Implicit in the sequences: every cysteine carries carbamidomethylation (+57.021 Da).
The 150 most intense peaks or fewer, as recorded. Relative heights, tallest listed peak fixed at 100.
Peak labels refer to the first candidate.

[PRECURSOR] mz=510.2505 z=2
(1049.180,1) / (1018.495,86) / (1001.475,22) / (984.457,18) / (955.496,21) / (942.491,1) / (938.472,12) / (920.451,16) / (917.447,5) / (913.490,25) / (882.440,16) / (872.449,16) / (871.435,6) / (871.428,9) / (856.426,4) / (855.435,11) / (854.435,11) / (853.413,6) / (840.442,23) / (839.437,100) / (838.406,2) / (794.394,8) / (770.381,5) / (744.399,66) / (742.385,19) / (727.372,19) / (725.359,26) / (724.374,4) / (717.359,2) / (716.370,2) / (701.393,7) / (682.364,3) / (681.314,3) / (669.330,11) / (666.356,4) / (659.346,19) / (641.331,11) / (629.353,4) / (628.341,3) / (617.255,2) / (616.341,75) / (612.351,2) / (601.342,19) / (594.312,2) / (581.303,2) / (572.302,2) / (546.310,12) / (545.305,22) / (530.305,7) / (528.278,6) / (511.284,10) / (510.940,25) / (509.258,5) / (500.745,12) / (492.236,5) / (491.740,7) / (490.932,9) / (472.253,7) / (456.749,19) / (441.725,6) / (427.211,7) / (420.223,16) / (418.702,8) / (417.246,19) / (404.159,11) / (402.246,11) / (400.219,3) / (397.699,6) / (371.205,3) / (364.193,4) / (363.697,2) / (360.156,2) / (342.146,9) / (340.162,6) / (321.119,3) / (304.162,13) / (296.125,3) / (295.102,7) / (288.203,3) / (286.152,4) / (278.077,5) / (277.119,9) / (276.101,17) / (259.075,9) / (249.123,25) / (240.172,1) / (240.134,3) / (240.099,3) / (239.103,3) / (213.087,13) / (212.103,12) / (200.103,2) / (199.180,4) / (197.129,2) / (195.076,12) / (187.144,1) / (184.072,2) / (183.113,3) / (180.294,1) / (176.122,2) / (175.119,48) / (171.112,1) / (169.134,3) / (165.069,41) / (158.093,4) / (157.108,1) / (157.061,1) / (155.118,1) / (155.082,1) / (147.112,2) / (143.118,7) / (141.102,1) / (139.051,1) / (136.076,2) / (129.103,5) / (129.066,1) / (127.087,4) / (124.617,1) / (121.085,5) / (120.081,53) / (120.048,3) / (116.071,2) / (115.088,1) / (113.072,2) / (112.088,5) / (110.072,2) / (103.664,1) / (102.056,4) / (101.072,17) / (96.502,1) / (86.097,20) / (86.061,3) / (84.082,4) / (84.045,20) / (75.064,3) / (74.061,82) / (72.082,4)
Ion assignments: 175.119 (y1 +R) | 304.162 (y2 +E) | 417.246 (y3 +L) | 545.305 (y4 +Q) | 616.341 (y5 +A) | 744.399 (y6 +Q) | 276.101 (b2 +M(+15.99)Q) | 404.159 (b3 +Q) | 157.108 (y1-H2O) | 158.093 (y1-NH3) | 286.152 (y2-H2O) | 400.219 (y3-NH3) | 528.278 (y4-NH3) | 727.372 (y6-NH3) | 363.697 (y6-H2O++) | 364.193 (y6-NH3++) | 855.435 (y7-NH3) | 212.103 (b2-CH4SO) | 259.075 (b2-NH3) | 340.162 (b3-CH4SO) | 120.048 (a1) | 84.045 (imm(E-H2O)) | 86.097 (imm(L/I)) | 101.072 (imm(Q)) | 102.056 (imm(E)) | 112.088 (imm(R-NH3)) | 176.122 (y1 isotope) | 546.310 (y4 isotope)
What it could be:
* M(+15.99)QQAQLER [0.99]
Mods: oxidation on M1 | Elemental formula: C40H70N14O15S | Share of listed intensity explained: 29% | Bonds covered: 6 of 7 | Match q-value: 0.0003 | From protein: Bifunctional protein GlmU (glmU, Q9HT22) | Location: 227-234 | Neutral mass: 1018.486 Da | Residues the ladder does not order: M1-Q2

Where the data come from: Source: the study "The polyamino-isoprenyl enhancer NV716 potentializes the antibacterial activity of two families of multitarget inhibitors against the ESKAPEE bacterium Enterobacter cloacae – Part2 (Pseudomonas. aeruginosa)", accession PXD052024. Derived from Pseudomonas aeruginosa BWHPSA046. Sample details: strain: PAO1; material: total cell lysate; extract: streptavidin enrichment of desthiobiotin-clicked proteins. Digestion enzyme: trypsin. What were the spectra measured on? Q Exactive Plus. The software merged each recognised isotope cluster into one peak at charge 1.